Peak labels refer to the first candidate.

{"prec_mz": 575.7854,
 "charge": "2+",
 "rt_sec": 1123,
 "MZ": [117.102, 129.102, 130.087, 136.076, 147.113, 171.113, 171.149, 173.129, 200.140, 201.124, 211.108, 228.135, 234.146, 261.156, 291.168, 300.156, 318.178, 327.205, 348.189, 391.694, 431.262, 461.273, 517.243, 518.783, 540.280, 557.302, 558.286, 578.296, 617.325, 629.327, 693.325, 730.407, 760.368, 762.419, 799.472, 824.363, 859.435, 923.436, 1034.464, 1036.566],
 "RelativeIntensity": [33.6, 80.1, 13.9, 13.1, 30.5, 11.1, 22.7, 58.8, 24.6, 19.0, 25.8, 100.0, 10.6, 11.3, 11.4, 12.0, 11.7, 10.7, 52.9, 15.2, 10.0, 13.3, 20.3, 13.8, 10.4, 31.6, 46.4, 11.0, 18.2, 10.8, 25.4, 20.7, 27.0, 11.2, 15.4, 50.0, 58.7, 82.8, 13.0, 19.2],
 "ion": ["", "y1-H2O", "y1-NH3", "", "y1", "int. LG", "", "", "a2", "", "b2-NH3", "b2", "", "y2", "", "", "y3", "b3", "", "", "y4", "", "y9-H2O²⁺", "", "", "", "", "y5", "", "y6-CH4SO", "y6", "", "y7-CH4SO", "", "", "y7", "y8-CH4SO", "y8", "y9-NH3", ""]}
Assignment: VQVMDM[+15.9949]LGNK (99%)
Mods: oxidation on M6; Chemical formula: C47H83N13O16S2; Theoretical neutral mass: 1149.5522 Da; Share of listed intensity explained: 58%; Bonds covered: 8 of 9; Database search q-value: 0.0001; From protein: Nascent polypeptide-associated complex protein (nac, Q6M0I0); Position in protein: 51-60; Organism: Methanococcus maripaludis; Measured neutral mass: 1149.556 Da; Order not fixed by the main ion series: V1-Q2

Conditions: The study's record names Nitratidesulfovibrio vulgaris str. Hildenborough and Methanococcus maripaludis S2. Sample conditions: treatment: monoculture; material: whole cells; medium: CCMA medium, anaerobic, 37 °C; time: stationary phase. Peptides were produced with trypsin as the protease. Instrument: Orbitrap Exploris 480 (fragmentation by HCD).